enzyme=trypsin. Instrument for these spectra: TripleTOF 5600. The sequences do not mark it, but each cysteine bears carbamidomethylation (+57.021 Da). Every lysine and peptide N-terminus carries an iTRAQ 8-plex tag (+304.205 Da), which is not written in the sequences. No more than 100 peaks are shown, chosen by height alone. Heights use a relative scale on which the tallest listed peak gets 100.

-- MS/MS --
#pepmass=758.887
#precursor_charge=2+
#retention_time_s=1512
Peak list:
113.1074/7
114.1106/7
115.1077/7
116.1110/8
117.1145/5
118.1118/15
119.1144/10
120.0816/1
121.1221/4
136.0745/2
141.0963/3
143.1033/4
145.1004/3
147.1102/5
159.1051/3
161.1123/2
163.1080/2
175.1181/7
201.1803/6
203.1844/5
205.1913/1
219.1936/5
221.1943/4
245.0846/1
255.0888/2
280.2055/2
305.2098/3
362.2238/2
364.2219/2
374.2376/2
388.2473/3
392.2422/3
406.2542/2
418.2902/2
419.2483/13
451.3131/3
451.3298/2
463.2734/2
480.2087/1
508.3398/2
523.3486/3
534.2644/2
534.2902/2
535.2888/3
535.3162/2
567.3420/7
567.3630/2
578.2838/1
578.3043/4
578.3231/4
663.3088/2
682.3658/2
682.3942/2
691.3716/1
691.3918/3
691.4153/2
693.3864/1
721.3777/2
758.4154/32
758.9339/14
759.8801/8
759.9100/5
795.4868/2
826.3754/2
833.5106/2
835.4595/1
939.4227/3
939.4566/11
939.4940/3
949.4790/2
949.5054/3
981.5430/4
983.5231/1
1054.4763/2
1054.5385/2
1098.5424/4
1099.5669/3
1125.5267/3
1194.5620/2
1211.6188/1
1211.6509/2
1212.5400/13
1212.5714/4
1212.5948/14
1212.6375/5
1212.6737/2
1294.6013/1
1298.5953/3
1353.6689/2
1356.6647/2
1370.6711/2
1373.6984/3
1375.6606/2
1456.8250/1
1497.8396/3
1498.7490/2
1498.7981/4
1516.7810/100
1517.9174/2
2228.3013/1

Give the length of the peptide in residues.
The peptide is 10 residues long.

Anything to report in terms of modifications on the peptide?
The answer is no.

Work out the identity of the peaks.
* 118.1118 = tag reporter
* 419.2483 = y3+
* 939.4566 = y7+
* 119.1144 = tag reporter
* 116.1110 = tag reporter
* 115.1077 = tag reporter
* 113.1074 = tag reporter
* 175.1181 = y1+
* 114.1106 = tag reporter
* 117.1145 = tag reporter
* 121.1221 = tag reporter
* 578.3043 = b3+
* 1098.5424 = b7+
* 305.2098 = whole tag
* 392.2422 = b1+
* 1125.5267 = y9+
* 691.3918 = b4+
* 826.3754 = y6+
* 136.0745 = imm(Y)
* 534.2644 = y4+
* 663.3088 = y5+
* 1054.4763 = y8+
* 463.2734 = b2+

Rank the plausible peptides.
SADLYEDMIR
How sure: very strong, 99%

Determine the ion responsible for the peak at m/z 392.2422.
The ion observed at m/z 392.2422 is b1+. It represents the first residue (S), charge 1+.